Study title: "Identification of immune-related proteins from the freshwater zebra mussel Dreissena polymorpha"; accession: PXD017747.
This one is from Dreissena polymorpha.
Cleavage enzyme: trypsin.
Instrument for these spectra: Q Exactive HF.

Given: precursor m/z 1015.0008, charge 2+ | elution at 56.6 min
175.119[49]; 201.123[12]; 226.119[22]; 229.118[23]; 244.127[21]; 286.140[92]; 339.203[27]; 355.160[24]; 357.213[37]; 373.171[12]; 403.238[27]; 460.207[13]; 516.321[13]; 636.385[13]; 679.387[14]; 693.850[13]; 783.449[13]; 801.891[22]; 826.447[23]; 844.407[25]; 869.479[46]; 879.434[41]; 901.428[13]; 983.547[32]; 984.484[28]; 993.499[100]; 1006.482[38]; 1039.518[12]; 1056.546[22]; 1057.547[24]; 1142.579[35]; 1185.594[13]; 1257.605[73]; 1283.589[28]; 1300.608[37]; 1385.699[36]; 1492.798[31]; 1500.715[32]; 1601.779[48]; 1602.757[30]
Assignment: IDGVTDKDETEFYLGK(carb)R
Certainty: likely, 80%
Lower-ranked matches: something else - unlikely, 20%
Annotation:
286.140,b3
175.119,y1
1006.482,precursor-NH3^2+
1300.608,y10
1283.589,y10-NH3
403.238,y3
844.407,b8
355.160,int(KDE-H2O)
1057.547,y8 13C
826.447,y6
229.118,b2
1056.546,y8
679.387,y5
1185.594,y9
516.321,y4
1039.518,y8-NH3
201.123,a2
373.171,int(KDE)